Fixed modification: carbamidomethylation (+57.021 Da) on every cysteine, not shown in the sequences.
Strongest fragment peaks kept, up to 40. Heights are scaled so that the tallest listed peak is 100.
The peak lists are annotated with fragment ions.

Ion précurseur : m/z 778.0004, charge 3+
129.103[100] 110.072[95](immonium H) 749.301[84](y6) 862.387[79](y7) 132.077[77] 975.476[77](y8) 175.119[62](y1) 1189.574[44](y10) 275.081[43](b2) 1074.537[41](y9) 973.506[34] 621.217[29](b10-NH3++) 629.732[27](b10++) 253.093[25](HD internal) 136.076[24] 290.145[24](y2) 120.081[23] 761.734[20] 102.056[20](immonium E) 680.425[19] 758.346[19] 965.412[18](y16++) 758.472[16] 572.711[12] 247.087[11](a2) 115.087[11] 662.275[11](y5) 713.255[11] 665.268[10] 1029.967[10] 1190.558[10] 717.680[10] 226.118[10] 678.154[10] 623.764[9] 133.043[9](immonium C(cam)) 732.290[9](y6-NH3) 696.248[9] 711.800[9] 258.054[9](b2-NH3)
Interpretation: NCKCGQEEHDVLLSNEEDR
Reliability: 0.99
Modifications: only the fixed ones
Elemental formula: C91H146N30O38S2
Intensity explained: 61%
Residues the ladder does not order: N1-C2, C4-H9, N15-E17

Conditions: The biological material was derived from Homo sapiens. Sample details: material: peripheral blood mononuclear cells; treatment: inflammatory stimulation plus dexamethasone; extract: cytoplasmic proteins. The proteins had been digested by trypsin. Acquired with HCD fragmentation.